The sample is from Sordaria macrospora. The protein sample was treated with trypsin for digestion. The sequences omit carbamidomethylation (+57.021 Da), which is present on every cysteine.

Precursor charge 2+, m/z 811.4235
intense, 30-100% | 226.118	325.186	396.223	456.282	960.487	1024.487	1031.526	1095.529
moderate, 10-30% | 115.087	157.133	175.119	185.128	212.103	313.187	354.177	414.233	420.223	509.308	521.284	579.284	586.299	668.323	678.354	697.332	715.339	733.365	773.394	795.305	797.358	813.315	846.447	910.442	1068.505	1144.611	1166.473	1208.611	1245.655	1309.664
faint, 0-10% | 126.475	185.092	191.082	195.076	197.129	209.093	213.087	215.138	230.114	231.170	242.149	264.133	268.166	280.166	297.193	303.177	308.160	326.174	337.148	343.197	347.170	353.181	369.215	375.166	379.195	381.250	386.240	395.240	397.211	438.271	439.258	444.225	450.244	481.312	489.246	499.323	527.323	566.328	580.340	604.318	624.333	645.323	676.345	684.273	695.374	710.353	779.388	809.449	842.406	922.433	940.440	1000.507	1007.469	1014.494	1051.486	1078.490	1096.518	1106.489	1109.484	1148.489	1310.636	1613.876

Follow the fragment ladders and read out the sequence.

The precursor m/z of 811.4235 at charge 2+ translates to a neutral mass of 1620.832 Da.

Beginning at water plus a proton (19.018), read the y ions from the C-terminus:
y1 175.119: +156.101 = R
y2 303.177: +128.058 = Q
y3 450.244: +147.067 = F
y4 521.284: +71.040 = A
y5 668.323: +147.039 = M(+15.99)
y6 797.358: +129.035 = E
y7 910.442: +113.084 = L/I
y8 1024.487: +114.045 = N
y9 1095.529: +71.042 = A
y10 1208.611: +113.082 = L/I
y11 1309.664: +101.053 = T
The last y ion falls 312.18 short of MH+, which corresponds to a gap (residues unknown)

b series, read from the N-terminus, starting from a proton (1.007):
b2 185.128: +184.121 = a gap that may be A + L/I (this step gives no order)
b3 313.187: +128.059 = Q
b4 414.233: +101.046 = T
b5 527.323: +113.090 = L/I

Combined: [184.121 Da]QTLANLEM[Oxidation]AFQR. These steps give only the mass of each gap. L = Leu or Ile.

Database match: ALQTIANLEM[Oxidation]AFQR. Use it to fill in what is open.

184.121 = AL (calculated 184.121)
Peptide mass: 1620.829 Da (calculated).

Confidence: confident, 99%
Labelled peaks: a2 157.133, y1 175.119, b2 185.128, y2 303.177, b3 313.187, internal LQT-H2O 325.186, internal LQT 343.197, internal AFQ 347.170, a4 386.240, b4-H2O 396.223, b4-NH3 397.211, b4 414.233, y3 450.244, internal LQTI 456.282, a5 499.323, b5-H2O 509.308, y4 521.284, b5 527.323, b6-H2O 580.340, y5-CH4SO 604.318, y5 668.323, b7-NH3 695.374, y12-H2O²⁺ 710.353, y6-CH4SO 733.365, y6 797.358, y7-CH4SO 846.447, y7 910.442, y8-CH4SO 960.487, y8-NH3 1007.469, y8 1024.487, y9-CH4SO 1031.526, y9-NH3 1078.490, y9 1095.529, y10-CH4SO 1144.611, y10 1208.611, y11-CH4SO 1245.655, y11 1309.664